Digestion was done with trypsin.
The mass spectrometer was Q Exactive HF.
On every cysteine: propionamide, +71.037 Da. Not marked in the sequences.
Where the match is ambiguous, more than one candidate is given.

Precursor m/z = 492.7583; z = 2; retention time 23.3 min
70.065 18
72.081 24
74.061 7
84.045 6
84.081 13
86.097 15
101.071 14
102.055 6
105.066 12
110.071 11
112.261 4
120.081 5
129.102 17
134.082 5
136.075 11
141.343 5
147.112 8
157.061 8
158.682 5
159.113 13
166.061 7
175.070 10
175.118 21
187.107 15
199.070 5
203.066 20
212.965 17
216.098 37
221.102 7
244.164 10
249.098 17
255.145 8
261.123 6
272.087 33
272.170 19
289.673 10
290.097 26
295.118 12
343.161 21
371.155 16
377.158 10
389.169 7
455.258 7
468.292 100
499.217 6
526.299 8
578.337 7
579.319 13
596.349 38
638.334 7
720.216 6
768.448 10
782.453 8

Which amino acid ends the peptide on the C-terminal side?
Arginine (R)

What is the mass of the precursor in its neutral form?
The m/z less the proton mass (1.00728), all multiplied by 2, is 983.502 Da.

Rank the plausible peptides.
- SDSVQPVPR	secure, 99%

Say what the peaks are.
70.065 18 immonium P
72.081 24 immonium V
74.061 7 none
84.045 6 immonium Q-NH3
84.081 13 none
86.097 15 none
101.071 14 immonium Q
102.055 6 none
105.066 12 none
110.071 11 none
112.261 4 none
120.081 5 none
129.102 17 none
134.082 5 none
136.075 11 none
141.343 5 none
147.112 8 none
157.061 8 none
158.682 5 none
159.113 13 int SV-CO
166.061 7 none
175.070 10 a2
175.118 21 y1
187.107 15 int SV
199.070 5 none
203.066 20 b2
212.965 17 none
216.098 37 none
221.102 7 none
244.164 10 none
249.098 17 none
255.145 8 y2-NH3
261.123 6 none
272.087 33 b3-H2O
272.170 19 y2
289.673 10 none
290.097 26 b3
295.118 12 none
343.161 21 none
371.155 16 b4-H2O
377.158 10 none
389.169 7 b4
455.258 7 none
468.292 100 y4
499.217 6 b5-H2O
526.299 8 none
578.337 7 none
579.319 13 y5-NH3
596.349 38 y5
638.334 7 none
720.216 6 none
768.448 10 none
782.453 8 y7

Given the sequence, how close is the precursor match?
The error is -1.6 ppm, given a calculated m/z of 492.7591.